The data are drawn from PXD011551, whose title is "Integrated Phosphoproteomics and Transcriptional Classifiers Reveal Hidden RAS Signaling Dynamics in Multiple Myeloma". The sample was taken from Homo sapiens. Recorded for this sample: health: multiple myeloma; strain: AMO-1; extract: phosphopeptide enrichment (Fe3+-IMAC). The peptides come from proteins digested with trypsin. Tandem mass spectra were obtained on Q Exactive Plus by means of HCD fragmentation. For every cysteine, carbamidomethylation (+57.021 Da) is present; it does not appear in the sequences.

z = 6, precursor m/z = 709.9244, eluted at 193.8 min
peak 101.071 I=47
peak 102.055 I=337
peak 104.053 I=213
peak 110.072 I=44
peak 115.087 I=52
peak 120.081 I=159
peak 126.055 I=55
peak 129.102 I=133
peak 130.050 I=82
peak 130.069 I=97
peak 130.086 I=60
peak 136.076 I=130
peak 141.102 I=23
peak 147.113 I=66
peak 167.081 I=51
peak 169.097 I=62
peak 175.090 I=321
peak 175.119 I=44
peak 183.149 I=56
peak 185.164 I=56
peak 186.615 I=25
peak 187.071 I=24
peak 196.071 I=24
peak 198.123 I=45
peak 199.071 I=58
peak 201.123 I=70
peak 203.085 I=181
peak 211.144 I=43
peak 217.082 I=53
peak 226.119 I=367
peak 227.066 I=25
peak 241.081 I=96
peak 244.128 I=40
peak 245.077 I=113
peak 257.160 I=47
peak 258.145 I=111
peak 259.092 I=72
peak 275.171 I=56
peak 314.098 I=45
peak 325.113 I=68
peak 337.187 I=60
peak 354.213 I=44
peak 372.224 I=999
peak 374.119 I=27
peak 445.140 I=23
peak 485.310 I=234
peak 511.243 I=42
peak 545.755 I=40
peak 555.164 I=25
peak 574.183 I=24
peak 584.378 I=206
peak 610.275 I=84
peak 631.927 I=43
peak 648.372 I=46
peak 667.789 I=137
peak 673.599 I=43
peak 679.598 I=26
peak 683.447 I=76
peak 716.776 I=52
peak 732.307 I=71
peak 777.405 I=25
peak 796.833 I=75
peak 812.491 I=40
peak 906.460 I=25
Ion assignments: y1 at 147.113; y2 at 275.171; y3 at 372.224; y3^2 at 186.615; y4 at 485.310; y5 at 584.378; y6 at 683.447; y7 at 812.491; b2 at 203.085; y1-H2O at 129.102; y1-NH3 at 130.086; y2-H2O at 257.160; y2-NH3 at 258.145; y3-H2O at 354.213; b10-H2O^2 at 545.755; a2 at 175.090; internal AP-CO at 141.102; internal AP at 169.097; internal IP-CO at 183.149; internal GE at 187.071; internal PQ-CO at 198.123; internal IP at 211.144; internal ED-CO at 217.082; internal PQ at 226.119; internal ED-H2O at 227.066; internal EE-H2O at 241.081; internal ED at 245.077; internal EE at 259.092; internal EED at 374.119; internal PPPKEV at 648.372; Imm-Q at 101.071; Imm-E at 102.055; Imm-M at 104.053
Ranking:
#1 MAPPPKEVEEDS(ph)EDEEMS(ph)EDEEDDS(ph)S(ph)GEEVVIPQK, tentative
Observed mass: 4253.503 Da